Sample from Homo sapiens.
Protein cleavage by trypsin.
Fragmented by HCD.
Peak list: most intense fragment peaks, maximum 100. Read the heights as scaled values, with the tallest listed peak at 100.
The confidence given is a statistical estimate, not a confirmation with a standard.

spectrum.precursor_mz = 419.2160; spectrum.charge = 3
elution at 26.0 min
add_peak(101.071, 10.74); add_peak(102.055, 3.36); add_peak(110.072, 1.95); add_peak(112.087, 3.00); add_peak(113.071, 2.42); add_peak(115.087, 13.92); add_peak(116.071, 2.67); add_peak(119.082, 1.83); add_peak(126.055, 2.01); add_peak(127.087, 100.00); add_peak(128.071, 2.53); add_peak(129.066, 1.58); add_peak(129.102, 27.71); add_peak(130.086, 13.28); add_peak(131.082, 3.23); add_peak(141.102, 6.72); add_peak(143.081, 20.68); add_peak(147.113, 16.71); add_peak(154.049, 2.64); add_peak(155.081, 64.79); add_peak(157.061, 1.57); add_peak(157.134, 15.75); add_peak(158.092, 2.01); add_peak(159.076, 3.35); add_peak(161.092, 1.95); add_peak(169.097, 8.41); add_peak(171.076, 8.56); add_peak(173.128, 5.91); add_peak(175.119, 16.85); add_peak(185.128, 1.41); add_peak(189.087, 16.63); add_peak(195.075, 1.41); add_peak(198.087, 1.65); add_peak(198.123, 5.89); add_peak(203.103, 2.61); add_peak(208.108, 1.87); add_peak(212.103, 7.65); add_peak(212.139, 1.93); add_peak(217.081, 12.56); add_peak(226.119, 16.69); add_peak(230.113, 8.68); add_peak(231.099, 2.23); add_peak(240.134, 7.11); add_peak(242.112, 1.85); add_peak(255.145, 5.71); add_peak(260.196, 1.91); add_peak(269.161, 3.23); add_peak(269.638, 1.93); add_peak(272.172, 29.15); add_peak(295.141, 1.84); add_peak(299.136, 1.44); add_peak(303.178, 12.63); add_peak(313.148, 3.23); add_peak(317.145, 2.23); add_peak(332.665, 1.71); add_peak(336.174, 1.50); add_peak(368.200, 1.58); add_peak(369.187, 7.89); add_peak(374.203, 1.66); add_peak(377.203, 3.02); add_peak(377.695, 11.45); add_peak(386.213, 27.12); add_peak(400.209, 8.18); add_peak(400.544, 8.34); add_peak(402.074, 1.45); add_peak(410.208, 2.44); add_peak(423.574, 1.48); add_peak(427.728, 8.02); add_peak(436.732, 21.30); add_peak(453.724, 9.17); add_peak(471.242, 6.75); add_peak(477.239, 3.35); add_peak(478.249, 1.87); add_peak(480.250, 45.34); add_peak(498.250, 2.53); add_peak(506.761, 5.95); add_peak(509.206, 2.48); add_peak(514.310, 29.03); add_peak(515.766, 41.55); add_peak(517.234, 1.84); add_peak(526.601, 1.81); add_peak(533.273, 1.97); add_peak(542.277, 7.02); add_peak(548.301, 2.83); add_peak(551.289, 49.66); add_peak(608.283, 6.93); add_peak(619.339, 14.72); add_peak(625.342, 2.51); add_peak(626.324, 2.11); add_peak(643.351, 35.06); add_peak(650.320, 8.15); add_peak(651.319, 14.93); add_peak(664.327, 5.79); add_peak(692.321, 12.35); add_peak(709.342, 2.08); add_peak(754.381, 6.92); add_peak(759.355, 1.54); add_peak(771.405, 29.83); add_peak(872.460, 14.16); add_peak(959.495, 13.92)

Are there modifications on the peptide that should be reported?
No modification to report.

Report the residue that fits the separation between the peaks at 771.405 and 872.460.
Gap 101.055: threonine (T), residue mass 101.048.

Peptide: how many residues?
The peptide is 12 residues long.

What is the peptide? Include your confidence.
GPAASTQEKNPR
Confidence: 99%

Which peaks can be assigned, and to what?
y1 175.119
y2 272.172
y3 386.213
y4 514.310
y5 643.351
y6 771.405
y7 872.460
y7 2+ 436.732
y8 959.495
y8 2+ 480.250
y9 2+ 515.766
y10 2+ 551.289
y11 3+ 400.209
b2 155.081
b3 226.119
y1-NH3 158.092
y2-NH3 255.145
y3-NH3 369.187
y5-H2O 625.342
y5-NH3 626.324
y6-NH3 754.381
y6-H2O 2+ 377.203
y6-NH3 2+ 377.695
y7-H2O 2+ 427.728
y8-H2O 2+ 471.242
y9-H2O 2+ 506.761
y10-H2O 2+ 542.277
b3-H2O 208.108
a2 127.087
a3 198.123
int AA-CO 115.087
int AS-CO 131.082
int PA-CO 141.102
int AA 143.081
int AS 159.076
int ST-CO 161.092
int PA 169.097
int ST-H2O 171.076
int ST 189.087
int NP 212.103
int TQ 230.113
int PAA 240.134
int STQ-H2O 299.136
int STQ 317.145
Q immonium 101.071
E immonium 102.055
R-NH3 immonium 112.087
y11 3+ isotope 400.544